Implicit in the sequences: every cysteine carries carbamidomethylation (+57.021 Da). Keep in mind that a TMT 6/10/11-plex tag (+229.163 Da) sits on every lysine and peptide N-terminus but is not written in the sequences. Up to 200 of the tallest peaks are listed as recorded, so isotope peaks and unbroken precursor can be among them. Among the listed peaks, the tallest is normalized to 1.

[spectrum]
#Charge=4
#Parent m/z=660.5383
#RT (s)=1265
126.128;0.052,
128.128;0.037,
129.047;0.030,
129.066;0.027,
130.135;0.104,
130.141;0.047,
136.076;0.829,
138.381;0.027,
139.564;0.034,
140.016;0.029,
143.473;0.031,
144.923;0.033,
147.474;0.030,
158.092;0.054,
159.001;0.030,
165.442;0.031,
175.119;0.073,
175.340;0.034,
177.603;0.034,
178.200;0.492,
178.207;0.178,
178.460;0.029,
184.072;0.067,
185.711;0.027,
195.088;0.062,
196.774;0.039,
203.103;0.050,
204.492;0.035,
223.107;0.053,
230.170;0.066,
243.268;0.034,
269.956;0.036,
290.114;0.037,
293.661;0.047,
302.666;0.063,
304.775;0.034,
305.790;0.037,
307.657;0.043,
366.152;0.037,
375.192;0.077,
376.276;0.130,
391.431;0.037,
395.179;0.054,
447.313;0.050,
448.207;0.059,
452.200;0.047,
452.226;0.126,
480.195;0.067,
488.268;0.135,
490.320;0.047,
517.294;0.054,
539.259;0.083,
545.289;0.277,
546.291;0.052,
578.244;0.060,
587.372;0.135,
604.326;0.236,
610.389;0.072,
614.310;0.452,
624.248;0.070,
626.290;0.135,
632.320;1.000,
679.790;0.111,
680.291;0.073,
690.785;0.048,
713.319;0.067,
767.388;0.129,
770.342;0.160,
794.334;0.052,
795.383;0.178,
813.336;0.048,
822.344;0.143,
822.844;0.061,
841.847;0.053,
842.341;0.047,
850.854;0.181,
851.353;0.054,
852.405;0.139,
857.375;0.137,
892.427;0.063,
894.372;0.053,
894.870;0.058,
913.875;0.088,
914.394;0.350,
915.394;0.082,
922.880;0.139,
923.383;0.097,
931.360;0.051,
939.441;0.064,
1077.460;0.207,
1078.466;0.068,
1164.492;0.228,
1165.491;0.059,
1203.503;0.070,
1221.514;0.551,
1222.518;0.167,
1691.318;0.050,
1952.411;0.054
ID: GSGGGSYGSGGGGGGHGSYGSGSSSGGYR, probability 0.99
Molecular formula: C103[13C]4H156N35[15N]O43
Calculated monoisotopic mass: 2638.1232 Da
Precursor error: +0.4 ppm
Share of listed intensity explained: 73%
Backbone bonds with an ion: 19 of 28
Protein: Keratin, type II cytoskeletal 1 (KRT1, P04264)
Position in protein: 560-588
Taxon: Homo sapiens
Assigned peaks:
126.128  tag reporter
128.128  tag reporter
130.135  tag reporter
130.141  tag reporter
136.076  immonium Y
158.092  y1-NH3
175.119  y1
195.088  GH internal
230.170  cleaved tag
452.226  y4
488.268  b4
517.294  a5
539.259  y5
545.289  b5
546.291  b5 isotope
604.326  a6
614.310  b6-H2O
626.290  y6
632.320  b6
679.790  y14 2+
680.291  y14 2+ isotope
713.319  y7
767.388  a7
770.342  y8
795.383  b7
813.336  y19-H2O 2+
822.344  y19 2+
822.844  y19 2+ isotope
841.847  y20-H2O 2+
842.341  y20-H2O 2+ isotope
850.854  y20 2+
851.353  y20 2+ isotope
852.405  b8
857.375  y9
894.372  y21 2+
894.870  y21 2+ isotope
913.875  y22-H2O 2+
914.394  y10
915.394  y10 isotope
922.880  y22 2+
923.383  y22 2+ isotope
939.441  b9
1077.460  y11
1078.466  y11 isotope
1164.492  y12
1165.491  y12 isotope
1203.503  y13-H2O
1221.514  y13
1222.518  y13 isotope

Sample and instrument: The sample was prepared from Mus musculus. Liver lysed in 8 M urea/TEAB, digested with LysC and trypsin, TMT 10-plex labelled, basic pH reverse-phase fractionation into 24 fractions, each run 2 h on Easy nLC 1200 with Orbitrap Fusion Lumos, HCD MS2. Sample details: run type: fraction series; material: liver; genotype: Hlcs floxed; time: 24 h fasted; tmt mix: eGFP-injected control and iCre-injected Hlcs liver knockout; fraction: 4. Proteolysis: trypsin. Instrument used: Orbitrap Fusion Lumos. Fragmentation used: HCD.